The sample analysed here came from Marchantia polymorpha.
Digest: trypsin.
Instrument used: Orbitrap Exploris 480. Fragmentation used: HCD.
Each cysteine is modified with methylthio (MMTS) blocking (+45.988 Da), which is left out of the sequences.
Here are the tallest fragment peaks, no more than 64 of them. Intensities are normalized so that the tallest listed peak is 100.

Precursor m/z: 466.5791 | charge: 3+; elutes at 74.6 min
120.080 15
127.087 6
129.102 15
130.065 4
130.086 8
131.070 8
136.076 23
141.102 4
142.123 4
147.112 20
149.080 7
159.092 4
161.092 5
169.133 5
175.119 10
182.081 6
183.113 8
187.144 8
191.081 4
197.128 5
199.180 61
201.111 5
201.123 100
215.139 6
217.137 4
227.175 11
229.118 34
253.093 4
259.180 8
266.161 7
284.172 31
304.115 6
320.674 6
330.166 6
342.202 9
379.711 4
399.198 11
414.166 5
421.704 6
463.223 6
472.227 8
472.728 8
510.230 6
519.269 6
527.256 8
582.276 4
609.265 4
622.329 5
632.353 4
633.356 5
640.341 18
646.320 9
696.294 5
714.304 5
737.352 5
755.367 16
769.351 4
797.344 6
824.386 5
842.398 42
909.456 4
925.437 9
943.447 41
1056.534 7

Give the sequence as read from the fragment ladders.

Neutral precursor mass: 1396.715 Da, from m/z 466.5791 at charge 3+.

y-ion series, C-terminus onward, starting at 19.018 (water plus a proton):
y1 147.112: +128.094 = K
y2 284.172: +137.060 = H
y3 399.198: +115.026 = D
y4 527.256: +128.058 = Q
y5 640.341: +113.085 = L/I
y6 755.367: +115.026 = D
y7 842.398: +87.031 = S
y8 943.447: +101.049 = T
y9 1056.534: +113.087 = L/I
Final y -> MH+: 341.19 = residues not identified by this step

b ions in order from the N-terminus, measured from a proton (1.007):
b2 227.175: +226.168 = a mass that would fit L/I + L/I
b3 342.202: +115.027 = D

What the steps support is [gap 226.168]DLTSDLQDHK; they leave the rest open. Leu and Ile weigh the same, so both are written L.

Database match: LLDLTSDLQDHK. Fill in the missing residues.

226.168: LL, 226.168 by calculation
The whole peptide comes to 1396.720 Da, against 1396.715 measured.

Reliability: confident, 99%
Fragment assignments: 201.123 -> internal LD-CO, 199.180 -> a2, 842.398 -> y7, 943.447 -> y8, 229.118 -> internal LD, 284.172 -> y2, 147.112 -> y1, 640.341 -> y5, 755.367 -> y6, 129.102 -> y1-H2O, 227.175 -> b2, 399.198 -> y3, 925.437 -> y8-H2O, 342.202 -> b3, 472.728 -> y8++ iso1, 527.256 -> y4, 187.144 -> internal LT-CO, 472.227 -> y8++, 130.086 -> y1-NH3, 266.161 -> y2-H2O, 1056.534 -> y9, 330.166 -> internal DLT, 463.223 -> y8-H2O++, 304.115 -> internal TSD, 510.230 -> y4-NH3, 421.704 -> y7++, 215.139 -> internal LT, 320.674 -> y5++, 737.352 -> y6-H2O, 824.386 -> y7-H2O, 622.329 -> y5-H2O, 197.128 -> internal LT-H2O, 253.093 -> internal DH